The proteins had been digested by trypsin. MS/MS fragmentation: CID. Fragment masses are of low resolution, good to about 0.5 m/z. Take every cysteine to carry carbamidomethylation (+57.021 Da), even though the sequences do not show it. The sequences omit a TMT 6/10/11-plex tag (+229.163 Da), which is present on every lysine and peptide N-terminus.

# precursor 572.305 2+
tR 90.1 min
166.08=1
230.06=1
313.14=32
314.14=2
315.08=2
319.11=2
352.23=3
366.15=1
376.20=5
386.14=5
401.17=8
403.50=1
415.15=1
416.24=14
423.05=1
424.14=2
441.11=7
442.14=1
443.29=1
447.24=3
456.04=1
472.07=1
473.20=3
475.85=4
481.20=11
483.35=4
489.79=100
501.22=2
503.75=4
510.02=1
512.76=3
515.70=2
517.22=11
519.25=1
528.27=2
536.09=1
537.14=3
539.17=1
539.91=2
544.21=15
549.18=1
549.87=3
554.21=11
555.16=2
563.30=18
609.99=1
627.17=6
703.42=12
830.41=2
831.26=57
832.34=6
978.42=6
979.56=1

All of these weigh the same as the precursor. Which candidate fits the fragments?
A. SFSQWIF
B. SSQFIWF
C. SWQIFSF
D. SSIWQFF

D. b and y ions that find a matching peak: 2 for A, 3 for B, 3 for C and 8 for D.

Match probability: 95%
Marked peaks: 831.26 b5+, 313.14 y2+, 563.30 prec-H2O++, 703.42 b4+, 517.22 b3+, 441.11 y3+, 627.17 y4+, 978.42 b6+, 832.34 b5+ 13C, 376.20 a2+, 386.14 b2-H2O+, 424.14 y3-NH3+, 442.14 y3+ 13C, 979.56 b6+ 13C